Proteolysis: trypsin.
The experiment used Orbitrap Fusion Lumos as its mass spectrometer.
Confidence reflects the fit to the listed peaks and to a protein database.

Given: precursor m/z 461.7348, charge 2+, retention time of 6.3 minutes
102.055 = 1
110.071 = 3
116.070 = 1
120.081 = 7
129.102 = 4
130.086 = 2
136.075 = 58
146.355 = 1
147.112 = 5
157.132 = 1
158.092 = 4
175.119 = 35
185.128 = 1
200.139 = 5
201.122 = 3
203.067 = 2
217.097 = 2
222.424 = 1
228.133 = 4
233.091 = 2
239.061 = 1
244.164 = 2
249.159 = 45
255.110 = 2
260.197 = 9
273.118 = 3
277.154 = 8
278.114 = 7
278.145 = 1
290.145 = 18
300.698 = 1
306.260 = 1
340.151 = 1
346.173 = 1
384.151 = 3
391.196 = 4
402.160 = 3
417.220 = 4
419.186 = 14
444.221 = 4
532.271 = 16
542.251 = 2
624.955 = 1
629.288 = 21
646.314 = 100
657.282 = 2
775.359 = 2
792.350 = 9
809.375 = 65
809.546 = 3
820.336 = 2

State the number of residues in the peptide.
7 residues in total.

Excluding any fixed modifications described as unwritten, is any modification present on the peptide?
No modifications to list.

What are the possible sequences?
IYNIEDR (confidence 99%)

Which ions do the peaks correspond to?
immonium E	102.055
immonium Y	136.075
y1-NH3	158.092
y1	175.119
internal NI-CO	200.139
internal NI	228.133
a2	249.159
y2-NH3	273.118
b2	277.154
internal YN	278.114
y2	290.145
b3	391.196
y3-NH3	402.160
y3	419.186
y4	532.271
y5-NH3	629.288
y5	646.314
y6-NH3	792.350
y6	809.375

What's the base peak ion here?
The m/z 646.314 peak is y5, meaning the last 5 residues (NIEDR), charge 1+.

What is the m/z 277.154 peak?
The signal at m/z 277.154 corresponds to b2, namely the first 2 residues (IY), charge 1+.

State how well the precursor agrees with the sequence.
We calculate m/z 461.7351, so the error is -0.6 ppm.